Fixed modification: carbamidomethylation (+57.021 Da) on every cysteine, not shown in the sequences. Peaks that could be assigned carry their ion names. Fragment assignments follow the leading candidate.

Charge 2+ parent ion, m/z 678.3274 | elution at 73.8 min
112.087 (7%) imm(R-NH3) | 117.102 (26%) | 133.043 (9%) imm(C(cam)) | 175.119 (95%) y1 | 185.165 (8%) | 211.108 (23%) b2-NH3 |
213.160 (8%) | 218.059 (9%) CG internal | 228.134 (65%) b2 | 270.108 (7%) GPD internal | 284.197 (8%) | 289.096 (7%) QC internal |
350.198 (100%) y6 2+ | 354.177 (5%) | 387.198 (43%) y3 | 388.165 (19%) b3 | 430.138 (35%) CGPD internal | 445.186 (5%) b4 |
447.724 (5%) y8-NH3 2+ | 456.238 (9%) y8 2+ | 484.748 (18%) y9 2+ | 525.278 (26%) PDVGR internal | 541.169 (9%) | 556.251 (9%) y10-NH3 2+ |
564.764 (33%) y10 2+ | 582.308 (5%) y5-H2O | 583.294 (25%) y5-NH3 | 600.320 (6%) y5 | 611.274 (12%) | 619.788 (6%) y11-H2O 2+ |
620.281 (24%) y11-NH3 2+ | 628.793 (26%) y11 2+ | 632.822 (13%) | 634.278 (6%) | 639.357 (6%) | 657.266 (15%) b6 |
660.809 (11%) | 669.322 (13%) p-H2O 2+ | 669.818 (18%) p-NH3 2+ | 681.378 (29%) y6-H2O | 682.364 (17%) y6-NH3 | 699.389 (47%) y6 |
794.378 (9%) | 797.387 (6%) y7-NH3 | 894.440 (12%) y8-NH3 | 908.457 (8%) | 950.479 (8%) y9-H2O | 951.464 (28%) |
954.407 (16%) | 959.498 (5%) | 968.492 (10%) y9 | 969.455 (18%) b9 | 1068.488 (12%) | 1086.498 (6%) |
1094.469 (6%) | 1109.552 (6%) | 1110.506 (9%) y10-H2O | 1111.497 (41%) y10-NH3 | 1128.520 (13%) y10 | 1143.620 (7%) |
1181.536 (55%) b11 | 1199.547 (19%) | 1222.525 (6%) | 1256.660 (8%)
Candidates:
1. VQCGPDVGRPDR | 0.99
Mods: only the fixed ones; Matched intensity: 79%; Source protein: Transgelin (TAGLN, Q01995); Species: Homo sapiens; Precursor neutral mass: 1354.640 Da

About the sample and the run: Sample origin: Homo sapiens. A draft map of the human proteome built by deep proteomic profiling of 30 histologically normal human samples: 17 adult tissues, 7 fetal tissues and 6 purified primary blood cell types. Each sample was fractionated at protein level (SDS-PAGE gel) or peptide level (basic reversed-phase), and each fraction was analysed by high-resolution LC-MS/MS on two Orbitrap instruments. The sample: clinical group: histologically normal; time: adult; material: urinary bladder; extract: SDS-PAGE gel protein fractionation; method: gel fractionation, LTQ Orbitrap Elite; fraction: 20. The experiment used HCD for fragmentation.